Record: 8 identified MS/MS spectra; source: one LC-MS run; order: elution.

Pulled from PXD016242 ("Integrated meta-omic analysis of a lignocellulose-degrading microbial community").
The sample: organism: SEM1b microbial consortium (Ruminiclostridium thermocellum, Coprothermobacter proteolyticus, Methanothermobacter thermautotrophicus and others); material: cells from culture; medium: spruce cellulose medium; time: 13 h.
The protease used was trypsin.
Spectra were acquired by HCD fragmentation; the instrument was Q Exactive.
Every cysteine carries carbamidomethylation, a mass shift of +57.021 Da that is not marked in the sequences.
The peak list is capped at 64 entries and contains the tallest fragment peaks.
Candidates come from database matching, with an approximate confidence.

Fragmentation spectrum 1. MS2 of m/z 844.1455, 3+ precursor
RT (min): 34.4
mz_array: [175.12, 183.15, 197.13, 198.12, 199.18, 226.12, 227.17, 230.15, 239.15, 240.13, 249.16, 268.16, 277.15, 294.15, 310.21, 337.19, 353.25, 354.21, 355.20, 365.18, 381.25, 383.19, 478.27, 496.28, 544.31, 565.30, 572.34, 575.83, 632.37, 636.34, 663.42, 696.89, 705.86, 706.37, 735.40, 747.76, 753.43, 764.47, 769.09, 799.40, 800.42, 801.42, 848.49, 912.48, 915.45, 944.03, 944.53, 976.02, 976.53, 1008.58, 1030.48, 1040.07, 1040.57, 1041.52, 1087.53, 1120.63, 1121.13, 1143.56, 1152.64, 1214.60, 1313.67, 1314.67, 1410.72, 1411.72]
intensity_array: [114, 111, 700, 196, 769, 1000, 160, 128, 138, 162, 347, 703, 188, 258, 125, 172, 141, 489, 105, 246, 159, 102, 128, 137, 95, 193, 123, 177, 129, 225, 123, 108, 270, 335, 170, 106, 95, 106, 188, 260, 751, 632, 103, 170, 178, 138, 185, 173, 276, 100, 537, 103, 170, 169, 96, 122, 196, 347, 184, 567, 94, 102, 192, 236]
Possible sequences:
#1 LIPQKPVLTKEEIELYASLAM(+15.99)K - very high, 99%
Modified residues: oxidation on M21
Chemical formula: C116H196N26O34S
Monoisotopic mass: 2529.4128 Da
From protein: Iron-containing alcohol dehydrogenase (Cthe_2579, A3DIK0)
Organism: Acetivibrio thermocellus
Precursor neutral mass: 2529.415 Da
Fragment ions:
* 199.18 = a2
* 227.17 = b2
* 230.15 = y2-CH4SO
* 294.15 = y2
* 365.18 = y3
* 478.27 = y4
* 565.30 = y5
* 572.34 = y6-CH4SO
* 636.34 = y6
* 735.40 = y7-CH4SO
* 799.40 = y7
* 848.49 = y8-CH4SO
* 912.48 = y8
* 944.03 = y17-CH4SO²⁺
* 944.53 = y17-CH4SO²⁺ M+1
* 976.02 = y17²⁺
* 976.53 = y17²⁺ M+1
* 1040.07 = y18²⁺
* 1040.57 = y18²⁺ M+1
* 1041.52 = y9
* 1120.63 = y20-CH4SO²⁺
* 1121.13 = y20-CH4SO²⁺ M+1
* 1152.64 = y20²⁺

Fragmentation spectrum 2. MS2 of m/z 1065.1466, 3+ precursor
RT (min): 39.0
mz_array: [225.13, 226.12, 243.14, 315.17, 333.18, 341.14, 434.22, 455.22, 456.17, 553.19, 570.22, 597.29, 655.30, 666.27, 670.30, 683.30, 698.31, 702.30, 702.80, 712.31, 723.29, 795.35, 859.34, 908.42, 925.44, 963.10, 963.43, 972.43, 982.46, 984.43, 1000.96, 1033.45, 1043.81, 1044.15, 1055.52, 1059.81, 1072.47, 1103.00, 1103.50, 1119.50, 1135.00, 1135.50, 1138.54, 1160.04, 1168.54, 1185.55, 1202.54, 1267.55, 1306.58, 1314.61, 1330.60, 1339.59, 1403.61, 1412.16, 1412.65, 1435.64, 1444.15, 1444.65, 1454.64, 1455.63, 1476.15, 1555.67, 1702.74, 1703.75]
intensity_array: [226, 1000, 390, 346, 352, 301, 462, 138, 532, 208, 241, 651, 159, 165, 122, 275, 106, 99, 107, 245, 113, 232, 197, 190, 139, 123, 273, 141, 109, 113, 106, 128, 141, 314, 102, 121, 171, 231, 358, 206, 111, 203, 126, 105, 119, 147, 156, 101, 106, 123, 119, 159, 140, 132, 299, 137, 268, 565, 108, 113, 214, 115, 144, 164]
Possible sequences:
#1 NKPDQDNLGFGQIFTDHM(+15.99)FIM(+15.99)DYTEGK - very high, 99%
Modified residues: oxidation on M18 and oxidation on M21
Chemical formula: C140H205N35O47S2
Monoisotopic mass: 3192.4169 Da
From protein: Branched-chain-amino-acid aminotransferase (Cthe_0856, A3DDR1)
Organism: Acetivibrio thermocellus
Precursor neutral mass: 3192.418 Da
Fragment ions:
* 225.13 = b2-H2O
* 226.12 = b2-NH3
* 243.14 = b2
* 315.17 = y3-H2O
* 333.18 = y3
* 341.14 = b6-NH3²⁺
* 434.22 = y4
* 455.22 = b4
* 456.17 = int PDQD
* 570.22 = int PDQDN
* 597.29 = y5
* 670.30 = y11-CH4SO²⁺
* 683.30 = int PDQDNL
* 698.31 = b6
* 702.30 = y11²⁺
* 702.80 = y11²⁺ M+1
* 712.31 = y6
* 795.35 = y7-CH4SO
* 859.34 = y7
* 925.44 = b8
* 972.43 = y8
* 982.46 = b9
* 984.43 = y25³⁺
* 1043.81 = precursor-CH4SO³⁺
* 1044.15 = precursor-CH4SO³⁺ M+1
* 1103.00 = y19-CH4SO²⁺
* 1103.50 = y19-CH4SO²⁺ M+1
* 1119.50 = y9
* 1135.00 = y19²⁺
* 1135.50 = y19²⁺ M+1
* 1168.54 = b11-H2O
* 1202.54 = y10-CH4SO
* 1314.61 = b12
* 1339.59 = y11-CH4SO
* 1444.15 = y25-CH4SO²⁺
* 1444.65 = y25-CH4SO²⁺ M+1
* 1476.15 = y25²⁺
* 1555.67 = y13-CH4SO
* 1702.74 = y14-CH4SO
* 1703.75 = y14-CH4SO M+1

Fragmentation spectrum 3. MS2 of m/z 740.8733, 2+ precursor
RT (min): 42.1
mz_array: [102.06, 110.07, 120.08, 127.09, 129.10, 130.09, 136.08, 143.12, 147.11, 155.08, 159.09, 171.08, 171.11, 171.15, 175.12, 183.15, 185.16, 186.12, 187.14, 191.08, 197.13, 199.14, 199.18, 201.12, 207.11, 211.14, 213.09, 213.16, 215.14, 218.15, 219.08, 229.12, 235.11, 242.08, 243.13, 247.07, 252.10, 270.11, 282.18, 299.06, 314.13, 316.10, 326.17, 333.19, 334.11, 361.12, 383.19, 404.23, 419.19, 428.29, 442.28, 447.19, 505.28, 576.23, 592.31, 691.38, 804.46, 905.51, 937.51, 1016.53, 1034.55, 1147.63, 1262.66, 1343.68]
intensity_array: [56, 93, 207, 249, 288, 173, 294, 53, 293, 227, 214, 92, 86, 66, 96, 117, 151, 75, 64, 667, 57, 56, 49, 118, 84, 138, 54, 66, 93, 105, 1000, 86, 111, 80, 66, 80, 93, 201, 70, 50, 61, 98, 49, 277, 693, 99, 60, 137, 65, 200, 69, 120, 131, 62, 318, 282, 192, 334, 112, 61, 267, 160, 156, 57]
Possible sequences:
#1 M(+15.99)ADLETIVSTAWK - very high, 99%
Modified residues: oxidation on M1
Chemical formula: C65H105N15O22S
Monoisotopic mass: 1479.7279 Da
From protein: UDP-glucose 4-epimerase (Cthe_0186, A3DBU8)
Organism: Acetivibrio thermocellus
Precursor neutral mass: 1479.732 Da
Fragment ions:
* 102.06 = imm. E
* 129.10 = y1-H2O
* 130.09 = y1-NH3
* 147.11 = y1
* 155.08 = b2-CH4SO
* 159.09 = imm. W
* 185.16 = int IV-CO
* 187.14 = int TI-CO
* 191.08 = a2
* 197.13 = int TI-H2O
* 201.12 = int DL-CO
* 213.16 = int IV
* 215.14 = int TI
* 219.08 = b2
* 229.12 = int DL
* 243.13 = int LE
* 270.11 = b3-CH4SO
* 316.10 = b3-H2O
* 333.19 = y2
* 334.11 = b3
* 383.19 = b4-CH4SO
* 404.23 = y3
* 419.19 = a4
* 447.19 = b4
* 505.28 = y4
* 576.23 = b5
* 592.31 = y5
* 691.38 = y6
* 804.46 = y7
* 905.51 = y8
* 1016.53 = y9-H2O
* 1034.55 = y9
* 1147.63 = y10
* 1262.66 = y11

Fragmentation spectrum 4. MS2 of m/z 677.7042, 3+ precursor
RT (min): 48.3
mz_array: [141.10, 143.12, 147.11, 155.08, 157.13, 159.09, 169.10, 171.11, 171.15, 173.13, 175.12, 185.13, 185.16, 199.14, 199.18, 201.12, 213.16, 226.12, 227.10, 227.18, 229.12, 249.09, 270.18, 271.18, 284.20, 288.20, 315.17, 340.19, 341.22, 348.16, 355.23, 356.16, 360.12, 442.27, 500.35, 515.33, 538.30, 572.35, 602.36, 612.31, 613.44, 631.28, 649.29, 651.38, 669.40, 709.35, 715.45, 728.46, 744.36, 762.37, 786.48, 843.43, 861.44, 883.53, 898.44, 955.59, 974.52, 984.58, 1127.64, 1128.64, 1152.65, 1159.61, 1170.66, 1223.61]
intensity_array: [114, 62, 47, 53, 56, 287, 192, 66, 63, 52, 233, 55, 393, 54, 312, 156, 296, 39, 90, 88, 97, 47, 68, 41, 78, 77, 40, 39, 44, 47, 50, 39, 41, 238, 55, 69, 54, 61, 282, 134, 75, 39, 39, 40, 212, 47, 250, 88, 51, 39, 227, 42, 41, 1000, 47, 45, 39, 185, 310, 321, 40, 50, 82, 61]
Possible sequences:
#1 VLATETM(+15.99)VWTPAISNLIR - very high, 99%
Modified residues: oxidation on M7
Chemical formula: C91H151N23O27S
Monoisotopic mass: 2030.0870 Da
From protein: Twitching motility protein (Cthe_1106, A3DEF9)
Organism: Acetivibrio thermocellus
Precursor neutral mass: 2030.091 Da
Fragment ions:
* 141.10 = int PA-CO
* 157.13 = int LA-CO
* 159.09 = imm. W
* 169.10 = int PA
* 173.13 = int IS-CO
* 175.12 = y1
* 185.13 = int LA
* 185.16 = a2
* 201.12 = int IS
* 213.16 = b2
* 249.09 = int TM(+15.99)
* 271.18 = y2-NH3
* 284.20 = b3
* 288.20 = y2
* 315.17 = int ISN
* 341.22 = int NLI
* 348.16 = int TM(+15.99)V
* 442.27 = y8²⁺
* 515.33 = y4
* 602.36 = y5
* 715.45 = y6
* 744.36 = b7-H2O
* 762.37 = b7
* 786.48 = y7
* 843.43 = b8-H2O
* 861.44 = b8
* 883.53 = y8
* 984.58 = y9
* 1152.65 = y10-H2O
* 1170.66 = y10
Likely also present: IIGDNLDILVLR [z=2] - b2 227.18, y4 500.35, y5 613.44, y6 728.46, y8 955.59, y10 1127.64

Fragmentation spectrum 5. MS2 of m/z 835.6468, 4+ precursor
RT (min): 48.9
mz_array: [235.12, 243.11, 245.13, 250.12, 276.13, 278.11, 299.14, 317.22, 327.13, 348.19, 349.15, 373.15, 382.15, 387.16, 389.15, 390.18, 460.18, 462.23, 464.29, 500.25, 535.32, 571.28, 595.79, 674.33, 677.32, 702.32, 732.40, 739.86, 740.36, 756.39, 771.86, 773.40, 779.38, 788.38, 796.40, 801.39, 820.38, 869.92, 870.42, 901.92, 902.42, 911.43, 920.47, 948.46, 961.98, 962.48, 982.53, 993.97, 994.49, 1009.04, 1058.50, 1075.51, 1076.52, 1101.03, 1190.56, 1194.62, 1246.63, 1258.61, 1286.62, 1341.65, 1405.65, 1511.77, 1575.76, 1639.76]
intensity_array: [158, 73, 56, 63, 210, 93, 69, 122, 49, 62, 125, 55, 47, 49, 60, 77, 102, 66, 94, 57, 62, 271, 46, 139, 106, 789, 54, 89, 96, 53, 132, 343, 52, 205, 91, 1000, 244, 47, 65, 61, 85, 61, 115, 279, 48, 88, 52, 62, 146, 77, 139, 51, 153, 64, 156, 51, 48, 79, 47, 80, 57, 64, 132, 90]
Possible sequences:
#1 DRDIAMVFQNYALYPHM(+15.99)TVFDNM(+15.99)AFGLK - very high, 99%
Modified residues: oxidation on M17 and oxidation on M23
Chemical formula: C151H223N37O43S3
Monoisotopic mass: 3338.5563 Da
From protein: Maltodextrin import ATP-binding protein MsmX (msmX, L7VTH6)
Organism: Thermoclostridium stercorarium
Precursor neutral mass: 3338.558 Da
Fragment ions:
* 235.12 = int PH
* 243.11 = int QN
* 250.12 = int NY-CO
* 276.13 = int FQ
* 278.11 = int NY
* 317.22 = y3
* 348.19 = int YAL
* 349.15 = int NYA
* 382.15 = int PHM(+15.99)
* 387.16 = b3
* 390.18 = int FQN
* 462.23 = int NYAL
* 464.29 = y4
* 500.25 = b4
* 535.32 = y5
* 571.28 = b5
* 595.79 = b10²⁺
* 674.33 = a6
* 677.32 = b11²⁺
* 702.32 = b6
* 732.40 = y7-CH4SO
* 739.86 = y13-CH4SO²⁺
* 740.36 = y13-CH4SO²⁺ M+1
* 771.86 = y13²⁺
* 773.40 = a7
* 779.38 = y7-NH3
* 788.38 = y14-CH4SO²⁺
* 796.40 = y7
* 801.39 = b7
* 820.38 = y14²⁺
* 869.92 = y15-CH4SO²⁺
* 870.42 = y15-CH4SO²⁺ M+1
* 901.92 = y15²⁺
* 902.42 = y15²⁺ M+1
* 911.43 = y8
* 920.47 = a8
* 948.46 = b8
* 961.98 = y17-CH4SO²⁺
* 962.48 = y17-CH4SO²⁺ M+1
* 993.97 = y17²⁺
* 1058.50 = y9
* 1075.51 = y18²⁺
* 1076.52 = b9
* 1190.56 = b10
* 1194.62 = y11-CH4SO
* 1258.61 = y11
* 1341.65 = y12-CH4SO
* 1405.65 = y12
* 1575.76 = y14-CH4SO
* 1639.76 = y14

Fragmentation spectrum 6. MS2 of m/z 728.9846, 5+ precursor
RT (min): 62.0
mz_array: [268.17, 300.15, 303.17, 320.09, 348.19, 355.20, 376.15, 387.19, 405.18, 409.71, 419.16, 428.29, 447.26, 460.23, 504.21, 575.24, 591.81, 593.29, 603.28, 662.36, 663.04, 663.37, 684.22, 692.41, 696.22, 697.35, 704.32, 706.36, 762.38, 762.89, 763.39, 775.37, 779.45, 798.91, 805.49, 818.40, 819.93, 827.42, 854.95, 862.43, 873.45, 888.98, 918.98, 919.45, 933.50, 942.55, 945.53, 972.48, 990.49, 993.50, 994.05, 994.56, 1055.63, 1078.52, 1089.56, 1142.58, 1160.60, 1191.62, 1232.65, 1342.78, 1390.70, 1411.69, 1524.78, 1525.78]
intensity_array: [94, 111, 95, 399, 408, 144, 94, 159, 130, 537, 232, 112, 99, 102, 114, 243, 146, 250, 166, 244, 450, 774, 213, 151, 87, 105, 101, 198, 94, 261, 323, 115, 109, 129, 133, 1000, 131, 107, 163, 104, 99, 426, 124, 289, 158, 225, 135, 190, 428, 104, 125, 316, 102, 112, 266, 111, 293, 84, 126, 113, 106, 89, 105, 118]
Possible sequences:
#1 LAYVGDGNNVAHSLLLAAGLVGM(+15.99)DIAVATPQGYEPK - high, 90%
Modified residues: oxidation on M23
Chemical formula: C162H258N42O51S
Monoisotopic mass: 3639.8607 Da
From protein: Ornithine carbamoyltransferase (argF, B5Y9F2)
Organism: Coprothermobacter proteolyticus
Precursor neutral mass: 3639.887 Da
Fragment ions:
* 300.15 = int DIA
* 320.09 = int GM(+15.99)D
* 348.19 = b3
* 355.20 = y3-H2O
* 376.15 = int M(+15.99)DI
* 409.71 = y7²⁺
* 419.16 = int VGM(+15.99)D
* 447.26 = b4
* 460.23 = y8²⁺
* 575.24 = int PQGYE
* 593.29 = y5
* 697.35 = b14-H2O²⁺
* 704.32 = y6-NH3
* 706.36 = b14²⁺
* 762.89 = b15²⁺
* 763.39 = b15²⁺ M+1
* 818.40 = y7
* 854.95 = b17²⁺
* 918.98 = b19²⁺
* 919.45 = y8
* 972.48 = y9-H2O
* 990.49 = y9
* 993.50 = y20-H2O²⁺
* 1089.56 = y10
* 1142.58 = y11-H2O
* 1160.60 = y11
* 1411.69 = b14
* 1524.78 = b15
* 1525.78 = b15 M+1

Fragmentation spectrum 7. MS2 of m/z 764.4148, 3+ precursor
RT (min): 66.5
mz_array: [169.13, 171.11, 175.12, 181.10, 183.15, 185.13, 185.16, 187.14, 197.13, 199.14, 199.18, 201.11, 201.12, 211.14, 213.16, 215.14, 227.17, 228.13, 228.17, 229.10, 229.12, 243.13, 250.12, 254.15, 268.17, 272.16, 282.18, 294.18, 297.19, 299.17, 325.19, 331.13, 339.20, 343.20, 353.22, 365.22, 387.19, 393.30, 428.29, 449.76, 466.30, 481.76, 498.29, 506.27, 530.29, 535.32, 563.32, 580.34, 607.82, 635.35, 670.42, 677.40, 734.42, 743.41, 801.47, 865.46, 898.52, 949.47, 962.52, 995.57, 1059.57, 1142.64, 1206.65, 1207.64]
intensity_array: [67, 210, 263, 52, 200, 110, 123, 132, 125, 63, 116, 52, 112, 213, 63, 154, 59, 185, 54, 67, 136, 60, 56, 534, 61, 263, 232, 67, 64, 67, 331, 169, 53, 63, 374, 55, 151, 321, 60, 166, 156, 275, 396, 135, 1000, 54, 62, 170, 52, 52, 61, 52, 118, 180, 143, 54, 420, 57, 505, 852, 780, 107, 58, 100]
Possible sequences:
#1 GLTAPLAALNYFPPMVISM(+15.99)IR - high, 85%
#2 GLTAPLAALNYFPPM(+15.99)VISMIR - very low, 15%
Modified residues: oxidation on M19
Chemical formula: C106H171N25O27S2
Monoisotopic mass: 2290.2218 Da
From protein: Type II secretion system F domain-containing protein (Cthe_1105, A3DEF8)
Organism: Acetivibrio thermocellus
Precursor neutral mass: 2290.223 Da
Fragment ions under the best match:
* 171.11 = b2
* 175.12 = y1
* 254.15 = b3-H2O
* 272.16 = b3
* 282.18 = int APL
* 299.17 = int ALN
* 325.19 = b4-H2O
* 343.20 = b4
* 353.22 = int APLA
* 449.76 = y8-CH4SO²⁺
* 466.30 = int PLAAL
* 481.76 = y8²⁺
* 498.29 = y9-CH4SO²⁺
* 530.29 = y9²⁺
* 535.32 = b6-H2O
* 580.34 = int PLAALN
* 635.35 = y5
* 670.42 = y6-CH4SO
* 677.40 = b8-H2O
* 734.42 = y6
* 801.47 = y7-CH4SO
* 865.46 = y7
* 898.52 = y8-CH4SO
* 962.52 = y8
* 995.57 = y9-CH4SO
* 1059.57 = y9
* 1142.64 = y10-CH4SO

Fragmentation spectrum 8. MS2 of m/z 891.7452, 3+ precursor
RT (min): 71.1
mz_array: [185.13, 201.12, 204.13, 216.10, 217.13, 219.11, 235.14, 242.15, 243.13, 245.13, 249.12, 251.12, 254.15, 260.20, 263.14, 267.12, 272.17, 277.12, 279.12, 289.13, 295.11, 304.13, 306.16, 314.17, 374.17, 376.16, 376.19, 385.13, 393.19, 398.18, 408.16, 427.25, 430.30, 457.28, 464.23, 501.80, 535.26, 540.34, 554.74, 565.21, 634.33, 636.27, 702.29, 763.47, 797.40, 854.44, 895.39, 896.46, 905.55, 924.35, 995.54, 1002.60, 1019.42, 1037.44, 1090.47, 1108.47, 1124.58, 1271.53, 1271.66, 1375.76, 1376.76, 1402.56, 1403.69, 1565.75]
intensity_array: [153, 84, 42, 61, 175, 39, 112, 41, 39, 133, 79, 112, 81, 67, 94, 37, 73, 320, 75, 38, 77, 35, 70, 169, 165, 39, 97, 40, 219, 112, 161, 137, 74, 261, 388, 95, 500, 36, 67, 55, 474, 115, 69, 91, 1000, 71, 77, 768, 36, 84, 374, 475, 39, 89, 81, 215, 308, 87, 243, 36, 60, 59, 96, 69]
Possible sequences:
#1 AMTCTSSQGLAYMFEVVYVAASMR - very high, 99%
Modified residues: only the fixed ones
Chemical formula: C115H181N29O36S4
Monoisotopic mass: 2672.2107 Da
From protein: Pyruvate synthase subunit PorA (porA, F4LRY4)
Organism: Tepidanaerobacter acetatoxydans
Precursor neutral mass: 2672.214 Da
Fragment ions:
* 185.13 = int LA
* 216.10 = int SQ
* 235.14 = int VY-CO
* 242.15 = int GLA
* 249.12 = int FE-CO
* 251.12 = int MF-CO
* 263.14 = int VY
* 267.12 = int YM-CO
* 277.12 = int FE
* 279.12 = int MF
* 289.13 = y2-NH3
* 295.11 = int YM
* 304.13 = b3
* 306.16 = y2
* 376.16 = y3-NH3
* 376.19 = int FEV
* 393.19 = y3
* 408.16 = int MFE
* 464.23 = y4
* 535.26 = y5
* 565.21 = b5
* 634.33 = y6
* 797.40 = y7
* 896.46 = y8
* 924.35 = b9
* 995.54 = y9
* 1019.42 = b10-H2O
* 1037.44 = b10
* 1090.47 = b11-H2O
* 1108.47 = b11
* 1124.58 = y10
* 1271.53 = b12
* 1565.75 = y13